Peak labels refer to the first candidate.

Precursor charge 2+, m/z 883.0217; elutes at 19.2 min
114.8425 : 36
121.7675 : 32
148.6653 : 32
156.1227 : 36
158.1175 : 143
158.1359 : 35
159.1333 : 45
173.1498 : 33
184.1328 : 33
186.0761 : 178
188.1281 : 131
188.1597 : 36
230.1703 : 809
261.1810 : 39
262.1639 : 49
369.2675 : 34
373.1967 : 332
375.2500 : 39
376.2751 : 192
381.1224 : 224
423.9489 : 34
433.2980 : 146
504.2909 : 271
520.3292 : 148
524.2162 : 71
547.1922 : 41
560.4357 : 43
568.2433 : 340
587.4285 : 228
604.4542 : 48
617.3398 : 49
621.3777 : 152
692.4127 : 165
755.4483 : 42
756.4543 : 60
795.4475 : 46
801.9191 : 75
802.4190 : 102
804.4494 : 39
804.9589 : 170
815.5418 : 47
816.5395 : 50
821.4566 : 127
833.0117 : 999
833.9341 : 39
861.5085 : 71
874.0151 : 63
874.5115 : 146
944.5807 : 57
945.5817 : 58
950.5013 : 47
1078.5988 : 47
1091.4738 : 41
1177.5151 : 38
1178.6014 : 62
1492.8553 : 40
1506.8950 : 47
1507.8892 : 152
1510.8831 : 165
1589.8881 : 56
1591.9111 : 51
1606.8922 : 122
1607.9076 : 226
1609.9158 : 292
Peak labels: {"376.2751": "y1+ +K(+229.16)", "433.2980": "y2+ +G", "520.3292": "y3+ +S", "621.3777": "y4+ +T", "692.4127": "y5+ +A", "821.4566": "y6+ +E", "950.5013": "y7+ +E", "1178.6014": "y8+ +K(+100.02)", "587.4285": "b1+ +(+229.16)-K(+229.16)", "815.5418": "b2+ +K(+100.02)", "944.5807": "b3+ +E", "874.0151": "prec-H2O++", "874.5115": "prec-NH3++", "230.1703": "cleaved tag", "945.5817": "b3+ 13C"}
Rank 1: (+229.16)-K(+229.16)K(+100.02)EEATSGK(+229.16)
Certainty: good
Alternative assignments: none close
Modifications: a TMT 6/10/11-plex tag on the N-terminus, a TMT 6/10/11-plex tag on K1, succinylation on K2 and a TMT 6/10/11-plex tag on K9 | Chemical formula: C68[13C]12H136N15[15N]3O25 | Theoretical neutral mass: 1764.0238 Da | Explained intensity: 31% | Order not shown by the fragments: none

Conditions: The sample comes from Mus musculus. Recorded for this sample: strain: C57BL/6 background; material: tibialis anterior muscle; health: mixed: healthy and Duchenne muscular dystrophy models; multiplexed genotypes: wild type, mdx, mdx52 (3 mice each); fraction: IEF fraction 68. Digest: trypsin. Instrument and fragmentation method: Q Exactive, HCD.